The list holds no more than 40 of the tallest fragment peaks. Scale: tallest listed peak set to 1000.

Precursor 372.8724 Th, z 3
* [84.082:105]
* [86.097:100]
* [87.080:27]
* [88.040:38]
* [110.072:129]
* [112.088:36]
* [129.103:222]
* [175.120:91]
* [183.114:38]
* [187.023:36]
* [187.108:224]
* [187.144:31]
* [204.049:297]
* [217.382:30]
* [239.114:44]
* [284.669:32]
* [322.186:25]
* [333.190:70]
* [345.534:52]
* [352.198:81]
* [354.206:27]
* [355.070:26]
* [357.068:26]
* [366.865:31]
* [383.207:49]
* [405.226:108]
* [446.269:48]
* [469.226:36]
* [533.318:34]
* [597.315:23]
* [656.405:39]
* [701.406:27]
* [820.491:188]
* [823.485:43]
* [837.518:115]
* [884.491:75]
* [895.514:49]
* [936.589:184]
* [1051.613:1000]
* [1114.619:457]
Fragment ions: immonium H = 110.07, y3-CH4SO = 405.23, immonium K-NH3 = 84.08, immonium L/I = 86.10, y1 = 175.12, b3 = 352.20, y6^2 = 383.21, b2 = 239.11, y3 = 469.23, immonium R-NH3 = 112.09, y4-CH4SO = 533.32, parent-H2O^3 = 366.87, y6-CH4SO = 701.41, y2 = 322.19, y4 = 597.32
Likeliest peptide: HTIPAKM[Oxidation]FR (confidence 0.90)
Elemental formula: C50H81N15O12S
Theoretical neutral mass: 1115.5910 Da
Error: +3.9 ppm
Matched intensity: 21%
Bonds covered: 6 of 8
Organism: Homo sapiens

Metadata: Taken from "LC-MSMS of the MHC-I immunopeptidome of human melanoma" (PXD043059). The sample was obtained from Homo sapiens. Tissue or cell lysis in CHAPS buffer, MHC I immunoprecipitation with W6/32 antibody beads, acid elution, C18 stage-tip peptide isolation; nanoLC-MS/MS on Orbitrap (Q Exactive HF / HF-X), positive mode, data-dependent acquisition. Recorded for this sample: extract: MHC class I immunoprecipitated peptides. The peptides were analyzed without enzymatic digestion.